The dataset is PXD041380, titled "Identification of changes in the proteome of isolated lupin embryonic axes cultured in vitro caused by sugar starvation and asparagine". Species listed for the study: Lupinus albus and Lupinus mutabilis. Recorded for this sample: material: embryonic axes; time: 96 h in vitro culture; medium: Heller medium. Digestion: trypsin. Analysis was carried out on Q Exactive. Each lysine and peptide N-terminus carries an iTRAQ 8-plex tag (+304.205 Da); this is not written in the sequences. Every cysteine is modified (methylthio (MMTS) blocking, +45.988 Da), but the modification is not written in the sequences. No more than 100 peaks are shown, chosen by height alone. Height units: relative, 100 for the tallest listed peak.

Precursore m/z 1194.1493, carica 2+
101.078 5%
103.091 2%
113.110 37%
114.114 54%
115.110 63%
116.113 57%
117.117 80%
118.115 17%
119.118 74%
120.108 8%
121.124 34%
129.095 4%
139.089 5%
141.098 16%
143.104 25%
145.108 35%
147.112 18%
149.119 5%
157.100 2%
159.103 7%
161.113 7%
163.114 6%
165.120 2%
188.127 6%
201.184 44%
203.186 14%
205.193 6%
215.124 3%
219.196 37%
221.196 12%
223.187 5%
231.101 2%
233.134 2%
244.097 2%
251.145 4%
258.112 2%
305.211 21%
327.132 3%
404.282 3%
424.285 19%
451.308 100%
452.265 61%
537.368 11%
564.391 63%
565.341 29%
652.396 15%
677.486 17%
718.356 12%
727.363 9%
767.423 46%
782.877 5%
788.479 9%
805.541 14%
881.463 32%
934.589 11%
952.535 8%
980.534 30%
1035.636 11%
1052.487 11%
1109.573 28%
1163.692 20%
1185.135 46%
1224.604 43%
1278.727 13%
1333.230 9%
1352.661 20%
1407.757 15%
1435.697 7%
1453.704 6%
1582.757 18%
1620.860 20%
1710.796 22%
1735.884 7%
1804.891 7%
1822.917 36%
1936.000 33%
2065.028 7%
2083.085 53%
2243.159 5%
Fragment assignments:
- y(3) +LLK, 677.486
- y(4) +Q, 805.541
- y(5) +E, 934.589
- y(6) +T, 1035.636
- y(7) +Q, 1163.692
- y(8) +D, 1278.727
- y(9) +E, 1407.757
- y(11) +NV, 1620.860
- y(12) +D, 1735.884
- y(13) +S, 1822.917
- y(14) +I, 1936.000
- b(3) +FIS, 652.396
- b(4) +D, 767.423
- b(5) +N, 881.463
- b(6) +V, 980.534
- b(7) +E, 1109.573
- b(8) +D, 1224.604
- b(9) +Q, 1352.661
- b(10) +T, 1453.704
- b(11) +E, 1582.757
- b(12) +Q, 1710.796
- b(10)-H2O, 1435.697
- a(1), 424.285
- a(2), 537.368
- a(6), 952.535
- prec-H2O^2+, 1185.135
- whole tag, 305.211
- tag reporter, 113.110
- tag reporter, 114.114
- tag reporter, 115.110
- tag reporter, 116.113
- tag reporter, 117.117
- tag reporter, 118.115
- tag reporter, 119.118
- tag reporter, 120.108
Assignment: FISDNVEDQTEQLLK (uncertain) / FLSDNVEDQTEQLLK (uncertain)
Mass alone cannot separate the I and L versions.